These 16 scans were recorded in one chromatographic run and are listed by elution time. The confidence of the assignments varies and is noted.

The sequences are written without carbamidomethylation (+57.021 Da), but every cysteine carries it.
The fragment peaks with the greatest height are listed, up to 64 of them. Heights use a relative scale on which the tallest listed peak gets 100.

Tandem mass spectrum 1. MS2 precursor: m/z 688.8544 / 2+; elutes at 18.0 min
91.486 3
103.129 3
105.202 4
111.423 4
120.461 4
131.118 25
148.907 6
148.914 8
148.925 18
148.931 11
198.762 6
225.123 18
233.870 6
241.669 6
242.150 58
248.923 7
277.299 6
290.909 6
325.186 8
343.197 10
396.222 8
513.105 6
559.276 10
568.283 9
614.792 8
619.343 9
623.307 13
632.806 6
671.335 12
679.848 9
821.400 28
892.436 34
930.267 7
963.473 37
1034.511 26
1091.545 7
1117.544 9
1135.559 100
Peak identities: 619.343 [y5], 821.400 [y7 +SD], 892.436 [y8 +A], 963.473 [y9 +A], 1034.511 [y10 +A], 1135.559 [y11 +T], 568.283 [y11 2+], 242.150 [b2 +IQ], 343.197 [b3 +T], 1117.544 [y11-H2O], 559.276 [y11-H2O 2+], 623.307 [y12-H2O 2+], 225.123 [b2-NH3], 325.186 [b3-H2O], 396.222 [b4-H2O], 679.848 [p-H2O 2+]
Best match: IQTAAASDENTKK
Estimated probability: 0.99
PTMs: none
Explained intensity: 70%

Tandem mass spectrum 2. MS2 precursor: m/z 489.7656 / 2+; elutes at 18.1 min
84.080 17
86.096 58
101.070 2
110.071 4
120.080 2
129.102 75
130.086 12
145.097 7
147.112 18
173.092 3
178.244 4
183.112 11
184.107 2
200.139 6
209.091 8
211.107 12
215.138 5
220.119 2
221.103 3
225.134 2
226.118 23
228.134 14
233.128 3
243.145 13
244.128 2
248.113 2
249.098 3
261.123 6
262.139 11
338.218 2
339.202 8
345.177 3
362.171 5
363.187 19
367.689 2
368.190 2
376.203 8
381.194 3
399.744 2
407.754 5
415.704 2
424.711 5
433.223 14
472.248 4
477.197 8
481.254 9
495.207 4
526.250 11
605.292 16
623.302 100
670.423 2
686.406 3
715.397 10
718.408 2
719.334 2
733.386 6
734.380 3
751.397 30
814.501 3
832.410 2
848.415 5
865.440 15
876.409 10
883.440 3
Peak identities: 147.112 [y1 +K], 262.139 [y2 +D], 363.187 [y3 +T], 526.250 [y4 +Y], 623.302 [y5 +P], 751.397 [y6 +K], 376.203 [y6 2+], 865.440 [y7 +N], 433.223 [y7 2+], 228.134 [b2 +LN], 129.102 [y1-H2O], 130.086 [y1-NH3], 244.128 [y2-H2O], 345.177 [y3-H2O], 605.292 [y5-H2O], 733.386 [y6-H2O], 367.689 [y6-NH3 2+], 848.415 [y7-NH3], 424.711 [y7-NH3 2+], 211.107 [b2-NH3], 338.218 [b3-H2O], 339.202 [b3-NH3], 200.139 [a2], 481.254 [p-NH3 2+], 233.128 [internal PY-CO], 243.145 [internal NK], 261.123 [internal PY], 362.171 [internal PYT], 477.197 [internal PYTD], 84.080 [imm. K-NH3], 86.096 [imm. L/I]
Best match: LNKPYTDK
Estimated probability: 0.99
PTMs: none
Explained intensity: 78%

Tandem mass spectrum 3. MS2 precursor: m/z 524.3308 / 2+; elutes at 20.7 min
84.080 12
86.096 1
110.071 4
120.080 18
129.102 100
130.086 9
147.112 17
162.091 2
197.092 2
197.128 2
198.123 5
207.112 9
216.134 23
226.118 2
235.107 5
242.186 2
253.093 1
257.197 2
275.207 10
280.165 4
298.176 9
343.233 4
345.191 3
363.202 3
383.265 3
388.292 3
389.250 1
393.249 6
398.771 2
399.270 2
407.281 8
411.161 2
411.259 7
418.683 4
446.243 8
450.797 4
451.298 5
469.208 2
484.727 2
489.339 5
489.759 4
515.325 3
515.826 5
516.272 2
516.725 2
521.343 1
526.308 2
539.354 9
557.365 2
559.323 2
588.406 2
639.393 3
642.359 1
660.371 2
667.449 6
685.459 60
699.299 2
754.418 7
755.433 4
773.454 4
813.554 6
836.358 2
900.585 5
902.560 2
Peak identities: 147.112 [y1 +K], 275.207 [y2 +K], 388.292 [y3 +I], 489.339 [y4 +T], 588.406 [y5 +V], 685.459 [y6 +P], 343.233 [y6 2+], 813.554 [y7 +K], 407.281 [y7 2+], 900.585 [y8 +S], 450.797 [y8 2+], 235.107 [b2 +FS], 363.202 [b3 +K], 559.323 [b5 +PV], 280.165 [b5 2+], 660.371 [b6 +T], 773.454 [b7 +I], 129.102 [y1-H2O], 130.086 [y1-NH3], 257.197 [y2-H2O], 667.449 [y6-H2O], 398.771 [y7-NH3 2+], 345.191 [b3-H2O], 642.359 [b6-H2O], 207.112 [a2], 515.325 [p-H2O 2+], 197.128 [internal PV], 198.123 [internal SK-H2O], 216.134 [internal SK], 242.186 [internal IK], 298.176 [internal PVT], 411.259 [internal PVTI], 539.354 [internal PVTIK], 84.080 [imm. K-NH3], 86.096 [imm. L/I], 120.080 [imm. F], 399.270 [y7-NH3 2+ M+1], 451.298 [y8 2+ M+1]
Best match: FSKPVTIKK
Estimated probability: 0.99
PTMs: none
Explained intensity: 83%
Probably co-isolated: ASHDLHLTR [z=2] - 389.250 [y3], 411.161 [b4], 526.308 [y4], 639.393 [y5], 754.418 [y6]

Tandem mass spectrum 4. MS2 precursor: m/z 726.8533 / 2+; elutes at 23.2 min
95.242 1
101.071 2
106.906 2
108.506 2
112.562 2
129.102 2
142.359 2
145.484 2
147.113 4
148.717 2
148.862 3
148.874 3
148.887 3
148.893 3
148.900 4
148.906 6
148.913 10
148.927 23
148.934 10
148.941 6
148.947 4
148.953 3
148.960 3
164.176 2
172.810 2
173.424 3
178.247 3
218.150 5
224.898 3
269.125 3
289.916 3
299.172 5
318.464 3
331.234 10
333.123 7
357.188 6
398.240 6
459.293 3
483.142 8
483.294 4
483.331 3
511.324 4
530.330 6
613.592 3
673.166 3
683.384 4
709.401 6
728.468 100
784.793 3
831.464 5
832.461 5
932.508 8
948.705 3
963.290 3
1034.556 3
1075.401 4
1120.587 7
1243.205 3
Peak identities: 147.113 [y1 +K], 218.150 [y2 +A], 331.234 [y3 +I], 831.464 [y8], 932.508 [y9 +T], 1120.587 [y11 +ST], 333.123 [b3 +M[+15.9949]GQ], 129.102 [y1-H2O], 269.125 [b3-CH4SO], 101.071 [imm. Q], 832.461 [y8 M+1]
Best match: M[+15.9949]GQSTTGDQTVIAK
Estimated probability: 0.90
PTMs: oxidation on M1
Explained intensity: 16%

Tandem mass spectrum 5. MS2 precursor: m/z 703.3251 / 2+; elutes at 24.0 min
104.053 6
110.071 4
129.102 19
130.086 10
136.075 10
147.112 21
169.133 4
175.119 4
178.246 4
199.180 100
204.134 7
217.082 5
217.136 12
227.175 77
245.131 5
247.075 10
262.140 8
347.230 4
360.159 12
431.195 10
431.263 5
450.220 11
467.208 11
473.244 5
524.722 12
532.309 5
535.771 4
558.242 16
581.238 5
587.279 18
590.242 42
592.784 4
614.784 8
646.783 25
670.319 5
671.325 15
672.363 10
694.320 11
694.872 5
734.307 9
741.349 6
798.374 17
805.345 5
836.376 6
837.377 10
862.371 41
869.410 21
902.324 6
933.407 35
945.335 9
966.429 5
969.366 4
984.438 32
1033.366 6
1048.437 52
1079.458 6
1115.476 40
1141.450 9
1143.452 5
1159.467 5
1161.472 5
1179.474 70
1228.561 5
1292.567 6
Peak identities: 147.112 [y1 +K], 262.140 [y2 +D], 450.220 [y4 +ST], 587.279 [y5 +H], 734.307 [y6 +M[+15.9949]], 805.345 [y7 +A], 862.371 [y8 +G], 933.407 [y9 +A], 467.208 [y9 2+], 1048.437 [y10 +D], 524.722 [y10 2+], 1179.474 [y11 +M], 590.242 [y11 2+], 1292.567 [y12 +L], 646.783 [y12 2+], 227.175 [b2 +IL], 473.244 [b4 +MD], 129.102 [y1-H2O], 130.086 [y1-NH3], 670.319 [y6-CH4SO], 741.349 [y7-CH4SO], 798.374 [y8-CH4SO], 869.410 [y9-CH4SO], 984.438 [y10-CH4SO], 1115.476 [y11-CH4SO], 1161.472 [y11-H2O], 558.242 [y11-CH4SO 2+], 581.238 [y11-H2O 2+], 1228.561 [y12-CH4SO], 614.784 [y12-CH4SO 2+], 199.180 [a2], 671.325 [p-CH4SO 2+], 694.320 [p-H2O 2+], 217.082 [internal TD], 217.136 [internal LM-CO], 245.131 [internal LM], 247.075 [internal MD], 360.159 [internal LMD], 431.195 [internal LMDA], 104.053 [imm. M], 110.071 [imm. H]
Best match: ILMDAGAM[+15.9949]HSTDK
Estimated probability: 0.99
PTMs: oxidation on M8
Explained intensity: 86%

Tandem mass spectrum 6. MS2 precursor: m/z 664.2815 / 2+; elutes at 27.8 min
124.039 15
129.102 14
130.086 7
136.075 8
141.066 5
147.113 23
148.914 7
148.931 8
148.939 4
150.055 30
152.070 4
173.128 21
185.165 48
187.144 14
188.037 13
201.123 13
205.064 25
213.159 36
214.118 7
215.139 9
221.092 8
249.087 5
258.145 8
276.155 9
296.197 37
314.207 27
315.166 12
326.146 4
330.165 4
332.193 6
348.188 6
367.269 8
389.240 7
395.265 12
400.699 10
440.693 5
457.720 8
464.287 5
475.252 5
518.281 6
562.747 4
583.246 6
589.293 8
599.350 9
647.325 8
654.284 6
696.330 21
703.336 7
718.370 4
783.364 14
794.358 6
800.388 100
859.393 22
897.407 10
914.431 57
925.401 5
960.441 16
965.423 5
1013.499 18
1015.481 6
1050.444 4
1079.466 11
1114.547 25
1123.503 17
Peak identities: 147.113 [y1 +K], 348.188 [y3 +NS], 696.330 [y7], 859.393 [y8 +Y], 960.441 [y9 +T], 1123.503 [y10 +Y], 205.064 [b2 +GM[+15.9949]], 129.102 [y1-H2O], 130.086 [y1-NH3], 141.066 [b2-CH4SO], 136.075 [imm. Y]
Best match: GM[+15.9949]YTYGSGFNSK
Estimated probability: 0.99
PTMs: oxidation on M2
Explained intensity: 18%

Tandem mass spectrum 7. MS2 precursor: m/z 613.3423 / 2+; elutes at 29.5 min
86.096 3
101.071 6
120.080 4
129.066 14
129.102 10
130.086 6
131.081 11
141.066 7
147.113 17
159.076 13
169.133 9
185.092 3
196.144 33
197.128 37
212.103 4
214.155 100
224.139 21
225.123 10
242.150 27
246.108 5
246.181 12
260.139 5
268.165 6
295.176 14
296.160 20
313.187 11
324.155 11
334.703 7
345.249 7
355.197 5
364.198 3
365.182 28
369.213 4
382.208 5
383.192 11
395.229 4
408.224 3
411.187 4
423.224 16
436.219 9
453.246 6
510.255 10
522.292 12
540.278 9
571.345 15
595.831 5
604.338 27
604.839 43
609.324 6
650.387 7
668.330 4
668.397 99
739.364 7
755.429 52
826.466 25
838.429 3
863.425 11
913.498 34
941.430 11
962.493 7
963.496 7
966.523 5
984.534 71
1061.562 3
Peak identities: 147.113 [y1 +K], 246.181 [y2 +V], 345.249 [y3 +V], 571.345 [y5 +PE], 668.397 [y6 +P], 334.703 [y6 2+], 755.429 [y7 +S], 826.466 [y8 +A], 913.498 [y9 +S], 984.534 [y10 +A], 242.150 [b2 +QI], 313.187 [b3 +A], 129.102 [y1-H2O], 130.086 [y1-NH3], 650.387 [y6-H2O], 369.213 [y7-H2O 2+], 966.523 [y10-H2O], 224.139 [b2-H2O], 225.123 [b2-NH3], 295.176 [b3-H2O], 296.160 [b3-NH3], 382.208 [b4-H2O], 383.192 [b4-NH3], 453.246 [b5-H2O], 540.278 [b6-H2O], 863.425 [b9-H2O], 962.493 [b10-H2O], 1061.562 [b11-H2O], 101.071 [a1], 214.155 [a2], 604.338 [p-H2O 2+], 131.081 [internal AS-CO], 141.066 [internal AS-H2O], 159.076 [internal AS], 185.092 [internal SP], 246.108 [internal SAS], 324.155 [internal PPE], 411.187 [internal SPPE], 423.224 [internal PPEV], 522.292 [internal PPEVV], 86.096 [imm. L/I], 963.496 [b10-H2O M+1]
Best match: QIASASPPEVVK
Estimated probability: 0.99
PTMs: none
Explained intensity: 75%

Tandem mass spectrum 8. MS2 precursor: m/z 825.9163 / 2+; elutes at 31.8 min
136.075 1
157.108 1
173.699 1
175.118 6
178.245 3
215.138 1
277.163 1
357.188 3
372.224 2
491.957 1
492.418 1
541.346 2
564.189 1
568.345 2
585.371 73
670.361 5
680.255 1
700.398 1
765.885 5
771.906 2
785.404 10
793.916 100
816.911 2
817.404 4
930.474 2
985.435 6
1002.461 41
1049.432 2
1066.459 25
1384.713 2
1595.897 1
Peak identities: 175.118 [y1 +R], 585.371 [y5], 700.398 [y6 +D], 357.188 [b3 +RAE], 1066.459 [b9], 157.108 [y1-H2O], 372.224 [y3-NH3], 568.345 [y5-NH3], 1002.461 [b9-CH4SO], 1049.432 [b9-NH3], 793.916 [p-CH4SO 2+], 816.911 [p-H2O 2+], 817.404 [p-NH3 2+], 136.075 [imm. Y]
Best match: RAENGM[+15.9949]IYDPVTIR
Estimated probability: 0.90
PTMs: oxidation on M6
Explained intensity: 85%

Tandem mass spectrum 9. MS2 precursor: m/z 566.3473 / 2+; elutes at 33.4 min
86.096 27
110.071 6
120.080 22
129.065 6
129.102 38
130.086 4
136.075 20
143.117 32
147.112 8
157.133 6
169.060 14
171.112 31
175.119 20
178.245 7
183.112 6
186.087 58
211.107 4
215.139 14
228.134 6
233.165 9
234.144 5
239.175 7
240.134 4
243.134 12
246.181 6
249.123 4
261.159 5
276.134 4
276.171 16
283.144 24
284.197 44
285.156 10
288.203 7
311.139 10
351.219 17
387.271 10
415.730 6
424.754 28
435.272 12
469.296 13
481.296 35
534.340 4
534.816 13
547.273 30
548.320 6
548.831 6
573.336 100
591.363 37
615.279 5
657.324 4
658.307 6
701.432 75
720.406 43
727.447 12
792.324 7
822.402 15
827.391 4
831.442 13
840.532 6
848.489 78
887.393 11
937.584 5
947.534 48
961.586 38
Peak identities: 175.119 [y1 +R], 288.203 [y2 +I], 387.271 [y3 +V], 573.336 [y5 +GE], 701.432 [y6 +K], 351.219 [y6 2+], 424.754 [y7 2+ +F], 961.586 [y8 +L], 481.296 [y8 2+], 171.112 [b2 +GI], 284.197 [b3 +L], 143.117 [a2], 233.165 [internal LF-CO], 261.159 [internal LF], 276.171 [internal FK], 86.096 [imm. L/I], 120.080 [imm. F]
Best match: GILFKGEVIR
Estimated probability: 0.99
PTMs: none
Explained intensity: 44%
Probably co-isolated: GQVQEGVFIR [z=2] - 186.087 [b2], 285.156 [b3], 435.272 [y3], 534.340 [y4], 591.363 [y5], 720.406 [y6], 947.534 [y8]

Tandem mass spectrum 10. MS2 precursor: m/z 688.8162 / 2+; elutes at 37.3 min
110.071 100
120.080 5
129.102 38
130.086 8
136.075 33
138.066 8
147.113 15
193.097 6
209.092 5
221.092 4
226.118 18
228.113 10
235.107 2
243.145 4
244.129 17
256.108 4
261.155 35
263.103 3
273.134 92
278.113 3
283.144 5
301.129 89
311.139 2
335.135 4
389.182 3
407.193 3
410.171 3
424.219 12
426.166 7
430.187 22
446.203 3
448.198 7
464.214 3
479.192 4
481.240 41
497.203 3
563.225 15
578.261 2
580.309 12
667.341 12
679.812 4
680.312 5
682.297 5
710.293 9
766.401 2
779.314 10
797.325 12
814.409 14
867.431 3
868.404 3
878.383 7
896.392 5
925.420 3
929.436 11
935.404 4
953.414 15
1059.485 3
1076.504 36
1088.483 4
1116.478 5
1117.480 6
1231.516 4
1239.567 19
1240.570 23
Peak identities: 147.113 [y1 +K], 261.155 [y2 +N], 424.219 [y3 +Y], 481.240 [y4 +G], 580.309 [y5 +V], 667.341 [y6 +S], 814.409 [y7 +F], 929.436 [y8 +D], 1076.504 [y9 +F], 1239.567 [y10 +Y], 301.129 [b2 +HY], 448.198 [b3 +F], 563.225 [b4 +D], 710.293 [b5 +F], 797.325 [b6 +S], 896.392 [b7 +V], 953.414 [b8 +G], 1116.478 [b9 +Y], 129.102 [y1-H2O], 130.086 [y1-NH3], 243.145 [y2-H2O], 244.129 [y2-NH3], 407.193 [y3-NH3], 464.214 [y4-NH3], 1059.485 [y9-NH3], 430.187 [b3-H2O], 779.314 [b6-H2O], 878.383 [b7-H2O], 935.404 [b8-H2O], 273.134 [a2], 682.297 [a5], 868.404 [a7], 925.420 [a8], 1088.483 [a9], 679.812 [p-H2O 2+], 193.097 [internal GY-CO], 221.092 [internal GY], 235.107 [internal FS], 263.103 [internal FD], 278.113 [internal YN], 283.144 [internal YF-CO], 311.139 [internal YF], 335.135 [internal GYN], 410.171 [internal FDF], 426.166 [internal YFD], 497.203 [internal FDFS], 110.071 [imm. H], 120.080 [imm. F], 136.075 [imm. Y], 680.312 [p-H2O 2+ M+1], 1117.480 [b9 M+1], 1240.570 [y10 M+1]
Best match: HYFDFSVGYNK
Estimated probability: 0.99
PTMs: none
Explained intensity: 92%

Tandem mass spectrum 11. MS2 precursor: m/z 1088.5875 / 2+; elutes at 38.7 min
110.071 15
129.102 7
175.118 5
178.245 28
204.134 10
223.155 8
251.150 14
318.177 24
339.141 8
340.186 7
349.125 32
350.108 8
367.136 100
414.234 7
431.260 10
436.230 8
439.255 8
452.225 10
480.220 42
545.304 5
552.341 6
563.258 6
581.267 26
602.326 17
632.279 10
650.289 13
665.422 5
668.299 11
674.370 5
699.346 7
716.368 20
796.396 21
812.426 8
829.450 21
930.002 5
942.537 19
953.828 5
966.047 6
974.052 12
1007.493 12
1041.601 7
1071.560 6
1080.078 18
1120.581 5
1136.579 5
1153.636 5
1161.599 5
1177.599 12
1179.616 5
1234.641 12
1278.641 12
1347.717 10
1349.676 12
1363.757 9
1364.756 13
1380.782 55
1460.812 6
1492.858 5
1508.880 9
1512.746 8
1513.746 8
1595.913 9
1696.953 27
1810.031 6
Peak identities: 204.134 [y2 +GK], 318.177 [y3 +N], 431.260 [y4 +I], 545.304 [y5 +N], 602.326 [y6 +G], 716.368 [y7 +N], 829.450 [y8 +L], 942.537 [y9 +I], 1041.601 [y10 +V], 1380.782 [y13 +PLE], 1508.880 [y14 +K], 1595.913 [y15 +S], 1696.953 [y16 +T], 1810.031 [y17 +I], 974.052 [y18 2+ +H], 367.136 [b3 +NDH], 480.220 [b4 +I], 581.267 [b5 +T], 668.299 [b6 +S], 796.396 [b7 +K], 1234.641 [b11], 1347.717 [b12 +I], 674.370 [b12 2+], 1460.812 [b13 +L], 930.002 [b17 2+], 129.102 [y1-H2O], 414.234 [y4-NH3], 699.346 [y7-NH3], 812.426 [y8-NH3], 1363.757 [y13-NH3], 349.125 [b3-H2O], 350.108 [b3-NH3], 563.258 [b5-H2O], 650.289 [b6-H2O], 339.141 [a3], 452.225 [a4], 1080.078 [p-NH3 2+], 223.155 [internal HI-CO], 251.150 [internal HI], 340.186 [internal PLE], 439.255 [internal PLEV], 552.341 [internal PLEVI], 665.422 [internal PLEVIL], 110.071 [imm. H], 1364.756 [y13-NH3 M+1]
Best match: NDHITSKPLEVILNGNINGK
Estimated probability: 0.99
PTMs: none
Explained intensity: 81%

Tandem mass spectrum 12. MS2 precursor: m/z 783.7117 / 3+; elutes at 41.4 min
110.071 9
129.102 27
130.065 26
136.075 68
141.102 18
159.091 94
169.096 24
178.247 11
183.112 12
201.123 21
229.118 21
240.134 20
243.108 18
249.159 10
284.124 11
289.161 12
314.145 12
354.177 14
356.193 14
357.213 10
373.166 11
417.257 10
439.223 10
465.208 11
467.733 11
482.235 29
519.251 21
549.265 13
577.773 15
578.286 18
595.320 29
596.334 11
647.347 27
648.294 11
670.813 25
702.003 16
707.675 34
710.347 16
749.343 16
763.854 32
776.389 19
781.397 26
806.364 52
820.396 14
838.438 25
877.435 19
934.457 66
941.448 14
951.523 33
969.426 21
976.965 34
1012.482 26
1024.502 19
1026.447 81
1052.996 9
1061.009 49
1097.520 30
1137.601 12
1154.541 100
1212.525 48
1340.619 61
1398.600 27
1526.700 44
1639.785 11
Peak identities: -
Best match: no peptide assigned

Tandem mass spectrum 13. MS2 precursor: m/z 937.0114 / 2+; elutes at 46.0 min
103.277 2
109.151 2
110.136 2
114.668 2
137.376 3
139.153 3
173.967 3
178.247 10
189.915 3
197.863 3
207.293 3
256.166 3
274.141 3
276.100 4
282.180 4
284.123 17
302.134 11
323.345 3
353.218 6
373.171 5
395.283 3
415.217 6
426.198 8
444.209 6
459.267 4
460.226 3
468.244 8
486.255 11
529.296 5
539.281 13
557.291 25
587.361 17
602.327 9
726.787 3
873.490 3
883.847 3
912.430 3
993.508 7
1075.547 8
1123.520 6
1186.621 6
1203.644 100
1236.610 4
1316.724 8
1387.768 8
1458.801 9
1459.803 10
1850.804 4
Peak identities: 587.361 [y5], 993.508 [y9], 1203.644 [y11 +PI], 602.327 [y11 2+], 1316.724 [y12 +I], 1387.768 [y13 +A], 1458.801 [y14 +A], 302.134 [b3 +DSV], 415.217 [b4 +I], 486.255 [b5 +A], 557.291 [b6 +A], 1186.621 [y11-NH3], 284.123 [b3-H2O], 468.244 [b5-H2O], 539.281 [b6-H2O], 274.141 [a3], 529.296 [a6], 256.166 [internal IAA], 282.180 [internal AIP], 353.218 [internal AAIP], 1459.803 [y14 M+1]
Best match: DSVIAAIPIGYADGLNRK
Estimated probability: 0.90
PTMs: none
Explained intensity: 73%

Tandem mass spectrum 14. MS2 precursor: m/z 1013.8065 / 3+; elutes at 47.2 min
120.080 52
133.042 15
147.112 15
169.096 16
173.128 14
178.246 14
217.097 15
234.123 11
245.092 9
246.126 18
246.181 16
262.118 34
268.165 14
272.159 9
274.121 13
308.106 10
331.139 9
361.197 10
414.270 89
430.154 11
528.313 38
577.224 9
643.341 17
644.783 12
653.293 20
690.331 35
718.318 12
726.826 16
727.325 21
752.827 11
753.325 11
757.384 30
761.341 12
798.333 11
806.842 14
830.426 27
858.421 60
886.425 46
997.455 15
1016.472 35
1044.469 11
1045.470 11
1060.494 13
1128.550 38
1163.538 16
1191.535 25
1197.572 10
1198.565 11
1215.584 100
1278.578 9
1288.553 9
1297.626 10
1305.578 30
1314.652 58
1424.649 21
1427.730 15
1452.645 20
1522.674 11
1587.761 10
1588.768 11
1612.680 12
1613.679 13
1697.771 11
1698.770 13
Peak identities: 147.112 [y1 +K], 246.181 [y2 +V], 414.270 [y4 +PA], 528.313 [y5 +N], 643.341 [y6 +D], 757.384 [y7 +N], 886.425 [y8 +E], 1128.550 [y10 +LE], 1215.584 [y11 +S], 1314.652 [y12 +V], 1427.730 [y13 +I], 1587.761 [y14 +C], 262.118 [b2 +FN], 690.331 [b6], 858.421 [b8 +PA], 1191.535 [b10 +WM[+15.9949]], 1305.578 [b11 +N], 653.293 [b11 2+], 1452.645 [b12 +F], 726.826 [b12 2+], 1612.680 [b13 +C], 806.842 [b13 2+], 997.455 [y9-H2O], 1197.572 [y11-H2O], 1198.565 [y11-NH3], 1297.626 [y12-NH3], 245.092 [b2-NH3], 1288.553 [b11-NH3], 644.783 [b11-NH3 2+], 718.318 [b12-NH3 2+], 798.333 [b13-NH3 2+], 234.123 [a2], 830.426 [a8], 1163.538 [a10], 1424.649 [a12], 169.096 [internal PA], 246.126 [internal CI-CO], 268.165 [internal PAV], 274.121 [internal CI], 308.106 [internal FC], 120.080 [imm. F], 133.042 [imm. C(cam)], 727.325 [b12 2+ M+1], 1588.768 [y14 M+1], 1613.679 [b13 M+1]
Best match: FNTNGRPAWM[+15.9949]NFCIVSLEENDNPAVK
Estimated probability: 0.95
PTMs: oxidation on M10
Explained intensity: 82%

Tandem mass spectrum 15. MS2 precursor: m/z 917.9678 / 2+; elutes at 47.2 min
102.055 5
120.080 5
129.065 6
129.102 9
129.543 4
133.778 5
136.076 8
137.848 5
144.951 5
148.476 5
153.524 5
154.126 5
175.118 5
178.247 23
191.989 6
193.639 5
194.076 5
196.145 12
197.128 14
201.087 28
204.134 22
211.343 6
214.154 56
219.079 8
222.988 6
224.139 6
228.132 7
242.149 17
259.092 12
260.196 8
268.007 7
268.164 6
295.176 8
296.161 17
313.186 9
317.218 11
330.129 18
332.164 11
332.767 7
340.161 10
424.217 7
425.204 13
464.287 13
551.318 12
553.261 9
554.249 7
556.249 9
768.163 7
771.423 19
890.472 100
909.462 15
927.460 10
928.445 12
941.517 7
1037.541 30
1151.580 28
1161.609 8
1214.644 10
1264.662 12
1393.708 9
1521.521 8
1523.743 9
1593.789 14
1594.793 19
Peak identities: 204.134 [y2 +GK], 317.218 [y3 +L], 464.287 [y4 +F], 551.318 [y5 +S], 890.472 [y8 +PNQ], 1037.541 [y9 +F], 1151.580 [y10 +N], 1264.662 [y11 +L], 1393.708 [y12 +E], 1593.789 [y14 +AE], 242.149 [b2 +QI], 313.186 [b3 +A], 129.102 [y1-H2O], 224.139 [b2-H2O], 295.176 [b3-H2O], 296.161 [b3-NH3], 424.217 [b4-H2O], 425.204 [b4-NH3], 553.261 [b5-H2O], 554.249 [b5-NH3], 927.460 [b8-H2O], 928.445 [b8-NH3], 214.154 [a2], 909.462 [p-NH3 2+], 201.087 [internal AE], 228.132 [internal LN], 259.092 [internal EE], 330.129 [internal AEE], 340.161 [internal PNQ], 102.055 [imm. E], 120.080 [imm. F], 1594.793 [y14 M+1]
Best match: QIAEELNFPNQSFLGK
Estimated probability: 0.99
PTMs: none
Explained intensity: 68%

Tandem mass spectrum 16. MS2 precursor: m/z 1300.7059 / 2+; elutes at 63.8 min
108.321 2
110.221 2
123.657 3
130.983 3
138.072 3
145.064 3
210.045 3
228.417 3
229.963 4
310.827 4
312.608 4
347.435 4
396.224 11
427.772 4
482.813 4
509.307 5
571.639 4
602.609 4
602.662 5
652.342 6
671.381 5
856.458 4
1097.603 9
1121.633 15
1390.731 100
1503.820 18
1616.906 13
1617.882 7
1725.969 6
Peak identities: 652.342 [y6], 1121.633 [y11], 1390.731 [y14 +PGD], 1503.820 [y15 +I], 1616.906 [y16 +L], 396.224 [b4], 509.307 [b5 +L], 856.458 [b8 +SM[+15.9949]L], 1097.603 [b10 +QL], 671.381 [internal PLLSM[+15.9949]L]
Best match: ANPLLSM[+15.9949]LQLIPGDALSVVGYASVR
Estimated probability: 0.90
PTMs: oxidation on M7
Explained intensity: 72%

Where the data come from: Sample from Prevotella intermedia ATCC 25611 = DSM 20706. Conditions of this sample: strain: ATCC 25611. Digested with trypsin. MS used: Orbitrap Fusion Lumos.